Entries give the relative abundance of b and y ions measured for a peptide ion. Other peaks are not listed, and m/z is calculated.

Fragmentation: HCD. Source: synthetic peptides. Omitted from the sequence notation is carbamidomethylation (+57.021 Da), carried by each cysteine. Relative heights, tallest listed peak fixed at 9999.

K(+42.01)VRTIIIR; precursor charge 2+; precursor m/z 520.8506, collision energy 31
(175.119 9999) (y1)
(270.181 1899) (b2)
(288.203 800) (y2)
(320.711 600) (b5++)
(377.253 800) (b6++)
(386.264 200) (y6++)
(401.287 800) (y3)
(426.282 600) (b3)
(433.795 100) (b7++)
(435.798 200) (y7++)
(514.371 700) (y4)
(527.330 200) (b4)
(615.419 2199) (y5)
(640.414 2300) (b5)
(753.498 7001) (b6)
(771.520 200) (y6)
(866.582 6801) (b7)

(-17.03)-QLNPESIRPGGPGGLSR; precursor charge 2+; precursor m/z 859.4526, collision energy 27
(175.119 3000) (y1)
(225.123 500) (b2)
(262.151 600) (y2)
(339.166 1800) (b3)
(432.257 300) (y4)
(436.219 700) (b4)
(477.267 800) (y10++)
(533.809 600) (y11++)
(565.262 1300) (b5)
(577.325 9999) (y12++)
(586.331 900) (y6)
(652.294 900) (b6)
(690.373 4299) (y14++)
(747.395 1800) (y15++)
(797.426 9999) (y9)
(921.479 5400) (b8)
(1132.575 800) (b11)
(1456.754 900) (b15)
(1543.786 1500) (b16)

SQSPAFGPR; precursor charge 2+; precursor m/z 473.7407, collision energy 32
(175.119 400) (y1)
(216.098 6298) (b2)
(272.172 200) (y2)
(303.130 1500) (b3)
(322.679 1899) (y6++)
(329.193 1200) (y3)
(366.195 400) (y7++)
(476.262 1899) (y4)
(547.299 1400) (y5)
(644.352 8598) (y6)
(731.383 9999) (y7)

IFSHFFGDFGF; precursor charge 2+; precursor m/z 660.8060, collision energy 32
(166.086 9999) (y1)
(223.108 6201) (y2)
(261.160 600) (b2)
(370.176 600) (y3)
(476.222 400) (b8++)
(485.251 1400) (b4)
(632.319 2900) (b5)
(779.388 1100) (b6)
(836.409 600) (b7)
(951.436 5800) (b8)
(973.420 200) (y8)
(1060.452 400) (y9)
(1098.504 900) (b9)
(1155.526 1200) (b10)
(1207.521 200) (y10)

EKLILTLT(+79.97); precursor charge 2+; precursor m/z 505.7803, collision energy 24
(200.032 7699) (y1)
(258.145 1800) (b2)
(313.116 6401) (y2)
(371.229 2800) (b3)
(414.164 9101) (y3)
(484.313 4899) (b4)
(527.248 9999) (y4)
(597.397 3401) (b5)
(640.332 1100) (y5)
(698.445 2600) (b6)
(811.529 3200) (b7)

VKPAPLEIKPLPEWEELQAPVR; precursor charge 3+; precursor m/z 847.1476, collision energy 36
(175.119 1263) (y1)
(186.124 211) (y3++)
(228.171 1368) (b2)
(371.240 1999) (y3)
(396.261 316) (b4)
(442.277 2106) (y4)
(570.336 1999) (y5)
(677.344 947) (y11++)
(683.420 3051) (y6)
(782.412 316) (y13++)
(812.462 3264) (y7)
(846.459 1053) (y14++)
(941.505 2737) (y8)
(967.523 211) (y16++)
(1072.591 421) (y18++)
(1127.584 2842) (y9)
(1156.636 211) (y20++)
(1256.627 947) (y10)
(1353.680 5156) (y11)
(1466.764 737) (y12)
(1563.817 9999) (y13)
(1691.911 1368) (y14)